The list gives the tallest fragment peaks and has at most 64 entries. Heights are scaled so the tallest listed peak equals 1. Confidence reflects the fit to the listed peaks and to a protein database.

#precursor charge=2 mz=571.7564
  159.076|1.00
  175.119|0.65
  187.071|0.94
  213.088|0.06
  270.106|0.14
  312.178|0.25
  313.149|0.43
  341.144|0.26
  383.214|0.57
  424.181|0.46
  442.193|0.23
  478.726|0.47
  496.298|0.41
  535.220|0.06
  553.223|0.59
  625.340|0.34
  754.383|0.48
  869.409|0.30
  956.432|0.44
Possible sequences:
1) DASDEEIAHR [almost certain]
Mods: none
Chemical formula: C45H71N15O20
Precursor mass error: -1.5 ppm
Backbone bonds with an ion: 8 of 9
From protein: Peptidyl-prolyl cis-trans isomerase (slyD, Q88PS2)
Position in protein: 142-151
Observed mass: 1141.498 Da
Order not shown by the fragments: D1-A2
Peak annotations: 159.076 a2; 187.071 b2; 175.119 y1; 383.214 y3; 754.383 y6; 478.726 y8 2+; 496.298 y4; 625.340 y5; 869.409 y7; 312.178 y2

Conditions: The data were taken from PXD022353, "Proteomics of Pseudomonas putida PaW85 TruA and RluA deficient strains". The sample under study is from Pseudomonas putida KT2440. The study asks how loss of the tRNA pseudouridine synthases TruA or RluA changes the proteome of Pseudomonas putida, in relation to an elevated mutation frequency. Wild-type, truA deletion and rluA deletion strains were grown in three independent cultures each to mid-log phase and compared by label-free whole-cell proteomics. For digestion, trypsin was used. Measurements were performed with LTQ Orbitrap XL as the instrument.